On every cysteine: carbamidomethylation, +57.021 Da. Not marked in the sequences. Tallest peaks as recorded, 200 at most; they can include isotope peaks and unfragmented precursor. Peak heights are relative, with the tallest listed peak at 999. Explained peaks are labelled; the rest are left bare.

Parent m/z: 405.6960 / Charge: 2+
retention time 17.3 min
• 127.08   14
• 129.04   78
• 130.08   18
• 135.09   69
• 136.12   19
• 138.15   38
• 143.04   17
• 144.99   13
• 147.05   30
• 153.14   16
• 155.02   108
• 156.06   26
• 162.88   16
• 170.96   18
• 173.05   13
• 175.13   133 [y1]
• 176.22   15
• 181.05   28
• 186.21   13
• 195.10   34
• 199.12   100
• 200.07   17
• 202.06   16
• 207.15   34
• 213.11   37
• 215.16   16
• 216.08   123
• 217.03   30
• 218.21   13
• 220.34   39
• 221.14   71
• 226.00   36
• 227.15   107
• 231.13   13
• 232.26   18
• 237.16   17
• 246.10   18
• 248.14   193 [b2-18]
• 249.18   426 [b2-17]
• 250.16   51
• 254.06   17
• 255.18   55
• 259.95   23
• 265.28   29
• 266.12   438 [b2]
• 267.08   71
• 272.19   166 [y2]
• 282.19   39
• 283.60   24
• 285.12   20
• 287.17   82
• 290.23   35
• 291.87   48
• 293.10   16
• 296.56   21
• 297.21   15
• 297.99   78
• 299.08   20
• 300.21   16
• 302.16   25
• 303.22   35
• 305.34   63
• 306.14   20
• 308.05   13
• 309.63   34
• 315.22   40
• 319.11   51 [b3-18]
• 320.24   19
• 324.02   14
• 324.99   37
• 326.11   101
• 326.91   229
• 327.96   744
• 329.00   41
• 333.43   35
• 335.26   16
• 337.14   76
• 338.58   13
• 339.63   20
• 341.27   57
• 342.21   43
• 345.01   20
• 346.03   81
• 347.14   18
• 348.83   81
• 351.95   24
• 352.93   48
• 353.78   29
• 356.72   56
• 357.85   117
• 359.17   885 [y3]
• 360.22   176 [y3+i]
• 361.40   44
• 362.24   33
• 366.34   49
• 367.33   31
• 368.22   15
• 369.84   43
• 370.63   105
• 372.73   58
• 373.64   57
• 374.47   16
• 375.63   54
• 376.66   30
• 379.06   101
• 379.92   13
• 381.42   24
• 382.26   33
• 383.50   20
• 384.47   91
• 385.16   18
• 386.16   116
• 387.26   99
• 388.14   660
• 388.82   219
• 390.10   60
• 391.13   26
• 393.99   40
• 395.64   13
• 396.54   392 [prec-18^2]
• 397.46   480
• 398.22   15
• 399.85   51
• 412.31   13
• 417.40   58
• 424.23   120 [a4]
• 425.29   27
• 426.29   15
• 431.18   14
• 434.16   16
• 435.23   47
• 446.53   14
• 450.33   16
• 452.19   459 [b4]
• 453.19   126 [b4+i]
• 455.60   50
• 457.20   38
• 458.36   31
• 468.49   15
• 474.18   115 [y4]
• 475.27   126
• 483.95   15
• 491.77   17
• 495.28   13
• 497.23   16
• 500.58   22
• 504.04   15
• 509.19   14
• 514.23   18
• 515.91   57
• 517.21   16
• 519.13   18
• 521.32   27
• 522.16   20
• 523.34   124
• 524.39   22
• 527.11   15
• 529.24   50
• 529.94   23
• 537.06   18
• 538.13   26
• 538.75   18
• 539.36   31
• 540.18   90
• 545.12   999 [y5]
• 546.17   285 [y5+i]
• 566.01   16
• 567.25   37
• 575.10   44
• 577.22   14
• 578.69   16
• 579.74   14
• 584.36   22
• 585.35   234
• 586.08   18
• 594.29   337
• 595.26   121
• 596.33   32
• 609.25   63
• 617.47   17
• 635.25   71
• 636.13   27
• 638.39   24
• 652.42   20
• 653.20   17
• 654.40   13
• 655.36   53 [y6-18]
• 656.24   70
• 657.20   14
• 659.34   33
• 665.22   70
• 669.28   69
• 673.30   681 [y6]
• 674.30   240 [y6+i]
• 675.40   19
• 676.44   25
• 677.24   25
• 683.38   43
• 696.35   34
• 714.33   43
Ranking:
  HQADSPR - very strong
Modified residues: none; Formula: C32H51N13O12; Theoretical neutral mass: 809.3780 Da; Mass error: -0.7 ppm; Cleavages seen: 6 of 6; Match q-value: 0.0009; Observed mass: 809.377 Da; Order taken from the database: none

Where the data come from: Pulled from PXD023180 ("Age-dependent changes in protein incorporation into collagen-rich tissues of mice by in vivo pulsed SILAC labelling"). Species: Mus musculus. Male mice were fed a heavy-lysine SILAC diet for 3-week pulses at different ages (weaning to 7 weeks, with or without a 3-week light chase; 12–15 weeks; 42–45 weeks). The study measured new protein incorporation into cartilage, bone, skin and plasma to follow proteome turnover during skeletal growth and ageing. Peptides were produced with trypsin as the protease. Fragmentation method: CID. Fragment m/z values are accurate only to about 0.5.